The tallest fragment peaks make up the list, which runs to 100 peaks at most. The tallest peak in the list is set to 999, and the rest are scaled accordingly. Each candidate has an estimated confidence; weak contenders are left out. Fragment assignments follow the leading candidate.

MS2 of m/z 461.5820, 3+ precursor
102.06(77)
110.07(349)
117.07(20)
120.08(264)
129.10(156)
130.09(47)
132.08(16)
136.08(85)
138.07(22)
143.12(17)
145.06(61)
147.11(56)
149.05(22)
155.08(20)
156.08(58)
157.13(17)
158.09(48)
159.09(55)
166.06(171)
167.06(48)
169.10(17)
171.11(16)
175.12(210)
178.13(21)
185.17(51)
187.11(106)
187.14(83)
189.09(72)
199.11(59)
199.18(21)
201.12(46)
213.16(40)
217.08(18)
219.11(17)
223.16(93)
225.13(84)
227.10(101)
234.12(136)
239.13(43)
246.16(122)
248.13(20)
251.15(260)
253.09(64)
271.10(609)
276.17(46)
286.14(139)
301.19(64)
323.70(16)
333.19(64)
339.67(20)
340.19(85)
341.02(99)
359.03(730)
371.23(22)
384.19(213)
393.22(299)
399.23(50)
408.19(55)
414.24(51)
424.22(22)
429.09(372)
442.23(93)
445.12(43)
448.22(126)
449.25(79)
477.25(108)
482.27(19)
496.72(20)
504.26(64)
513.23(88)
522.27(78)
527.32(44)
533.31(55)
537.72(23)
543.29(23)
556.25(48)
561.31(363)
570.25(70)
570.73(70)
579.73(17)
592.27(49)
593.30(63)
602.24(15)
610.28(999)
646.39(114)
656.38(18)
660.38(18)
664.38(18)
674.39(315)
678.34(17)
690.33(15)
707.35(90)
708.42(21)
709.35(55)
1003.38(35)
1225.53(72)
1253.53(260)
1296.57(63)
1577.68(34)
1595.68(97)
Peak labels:
271.10,y2 +HD
384.19,y3 +L
513.23,y4 +E
610.28,y5 +P
709.35,y6 +V
276.17,b2 +FK
333.19,b3 +G
448.22,b4 +D
561.31,b5 +I
674.39,b6 +I
253.09,y2-H2O
592.27,y5-H2O
158.09,b3-H2O++
543.29,b5-H2O
656.38,b6-H2O
533.31,a5
646.39,a6
286.14,int(GDI)
340.19,int(PEL)
399.23,int(GDII)
414.24,int(KGDI)
477.25,int(PELH)
102.06,immonium E
110.07,immonium H
120.08,immonium F
ID: FKGDIIVPELHD
Conf.: confident, 99%
PTMs: none; Formula: C64H99N15O19; Theoretical neutral mass: 1381.7242 Da; Bonds covered: 9 of 11; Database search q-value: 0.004; Specificity: one end was not made by the enzyme; Order not shown by the fragments: F1-K2, H11-D12

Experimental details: Material from Sordaria macrospora was analysed. Conditions of this sample: material: mycelium; medium: Sordaria Westergaard's medium with 50 nM biotin and 40 mg/L arginine; time: 4 days growth; treatment: biotin boost 10 µM, 30 min; extract: biotin affinity purification (Strep-Tactin). The protein sample was treated with trypsin for digestion. The data come from Q Exactive HF. The peak lists were processed by MaxQuant, which moves fragments of known charge to their 1+ m/z.